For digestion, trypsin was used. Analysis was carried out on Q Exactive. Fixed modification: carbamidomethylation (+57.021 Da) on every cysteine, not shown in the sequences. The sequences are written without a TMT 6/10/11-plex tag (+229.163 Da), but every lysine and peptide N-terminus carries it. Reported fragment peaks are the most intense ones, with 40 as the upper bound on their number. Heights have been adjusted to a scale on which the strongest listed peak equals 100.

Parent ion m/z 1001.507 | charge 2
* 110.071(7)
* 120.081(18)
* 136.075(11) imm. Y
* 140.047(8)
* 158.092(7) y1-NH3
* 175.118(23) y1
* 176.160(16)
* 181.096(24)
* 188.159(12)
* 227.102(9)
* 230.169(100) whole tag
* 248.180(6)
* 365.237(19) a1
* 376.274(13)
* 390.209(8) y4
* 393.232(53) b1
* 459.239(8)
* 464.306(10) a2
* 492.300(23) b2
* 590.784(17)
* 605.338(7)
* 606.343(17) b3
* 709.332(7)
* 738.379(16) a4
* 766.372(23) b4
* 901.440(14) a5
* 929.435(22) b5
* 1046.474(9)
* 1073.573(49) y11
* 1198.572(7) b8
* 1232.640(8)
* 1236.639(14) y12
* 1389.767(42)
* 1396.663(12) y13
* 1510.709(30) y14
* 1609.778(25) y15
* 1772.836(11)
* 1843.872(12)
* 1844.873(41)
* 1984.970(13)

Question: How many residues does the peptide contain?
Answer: Its length is 16 residues.

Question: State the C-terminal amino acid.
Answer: R = arginine.

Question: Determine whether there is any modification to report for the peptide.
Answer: No reportable modification.

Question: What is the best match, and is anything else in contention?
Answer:
- YVNCYPTALAMVASGR (confidence 99%)

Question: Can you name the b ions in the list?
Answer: b1, b2, b3, b4, b5 and b8.

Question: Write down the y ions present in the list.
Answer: y1, y4, y11, y12, y13, y14 and y15.